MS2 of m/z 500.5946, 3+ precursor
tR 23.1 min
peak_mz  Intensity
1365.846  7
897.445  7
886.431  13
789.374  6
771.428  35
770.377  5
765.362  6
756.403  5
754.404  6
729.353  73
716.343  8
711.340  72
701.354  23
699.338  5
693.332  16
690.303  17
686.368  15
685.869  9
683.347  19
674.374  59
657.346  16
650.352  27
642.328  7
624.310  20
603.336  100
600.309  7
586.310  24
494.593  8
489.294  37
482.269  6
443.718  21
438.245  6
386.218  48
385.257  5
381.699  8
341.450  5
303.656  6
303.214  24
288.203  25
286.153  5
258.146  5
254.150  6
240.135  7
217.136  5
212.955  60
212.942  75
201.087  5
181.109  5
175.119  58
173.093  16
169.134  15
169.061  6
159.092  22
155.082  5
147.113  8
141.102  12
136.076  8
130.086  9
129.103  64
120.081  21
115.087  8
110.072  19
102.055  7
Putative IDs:
  EAVREGSPANWKR - secure
PTMs: none | Molecular formula: C64H102N22O20 | Theoretical neutral mass: 1498.7641 Da | Precursor error: -1.4 ppm | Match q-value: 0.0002 | Protein: Actin-like protein 6A (ACTL6A, O96019) | Position in protein: 227-239 | Neutral mass: 1498.762 Da | Order taken from the database: V3-G6
Peak assignments: 175.12 = y1, 303.21 = y2, 489.29 = y3, 603.34 = y4, 674.37 = y5, 771.43 = y6, 386.22 = y6^2+, 650.35 = y11^2+, 685.87 = y12^2+, 201.09 = b2, 642.33 = b6, 729.35 = b7, 897.45 = b9, 586.31 = y4-NH3, 657.35 = y5-NH3, 754.40 = y6-NH3, 438.25 = b4-H2O, 624.31 = b6-H2O, 711.34 = b7-H2O, 102.06 = a1, 173.09 = a2, 701.35 = a7, 494.59 = parent-H2O^3+, 286.15 = internal RE, 159.09 = W immonium

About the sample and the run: Experimental condition: material: SDS-PAGE gel band of immunoprecipitate; treatment: immunoprecipitation with monoclonal antibody; extract: antibody pull-down, in-gel digest. Digestion of the proteins employed trypsin. Fragmentation by HCD.